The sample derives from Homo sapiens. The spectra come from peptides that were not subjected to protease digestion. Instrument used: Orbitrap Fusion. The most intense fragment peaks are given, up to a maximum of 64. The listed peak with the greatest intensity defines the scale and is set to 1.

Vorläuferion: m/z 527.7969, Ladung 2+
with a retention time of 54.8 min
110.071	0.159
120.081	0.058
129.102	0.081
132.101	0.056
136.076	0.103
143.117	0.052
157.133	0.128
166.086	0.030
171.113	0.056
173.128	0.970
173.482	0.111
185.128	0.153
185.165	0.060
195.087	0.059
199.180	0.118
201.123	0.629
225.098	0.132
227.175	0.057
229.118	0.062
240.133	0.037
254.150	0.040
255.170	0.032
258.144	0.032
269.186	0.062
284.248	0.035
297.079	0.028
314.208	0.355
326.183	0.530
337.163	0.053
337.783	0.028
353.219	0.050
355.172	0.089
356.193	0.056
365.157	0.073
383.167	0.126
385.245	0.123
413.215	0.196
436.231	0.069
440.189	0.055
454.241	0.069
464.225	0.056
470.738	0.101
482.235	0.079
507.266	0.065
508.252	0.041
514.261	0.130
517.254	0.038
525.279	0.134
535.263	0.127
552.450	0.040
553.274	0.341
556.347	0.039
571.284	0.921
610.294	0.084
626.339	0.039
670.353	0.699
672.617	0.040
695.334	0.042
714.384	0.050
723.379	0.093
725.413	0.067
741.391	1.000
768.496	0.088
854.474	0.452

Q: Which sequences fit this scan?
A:
#1 SLIAVGTSHGL - secure

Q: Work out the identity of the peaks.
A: 110.071 Imm-H; 132.101 y1; 157.133 int. IA-CO; 171.113 y2-H2O; 173.128 a2; 185.128 int. IA; 195.087 int. HG; 199.180 int. LI-CO; 201.123 b2; 225.098 int. SH; 227.175 int. LI; 240.133 int. VGT-H2O; 258.144 int. VGT; 314.208 b3; 326.183 y3; 383.167 int. GTSH; 385.245 b4; 413.215 y4; 514.261 y5; 553.274 y6-H2O; 571.284 y6; 670.353 y7; 723.379 y8-H2O; 741.391 y8; 854.474 y9

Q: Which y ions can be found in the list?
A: y1, y3, y4, y5, y6, y7, y8 and y9.

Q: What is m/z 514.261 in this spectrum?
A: m/z 514.261 = y5; the last 5 residues (TSHGL), charge 1+.

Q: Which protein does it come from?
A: Vacuolar protein sorting-associated protein 8 homolog (VPS8, Q8N3P4), residues 164 to 174.

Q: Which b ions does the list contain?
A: b2, b3 and b4.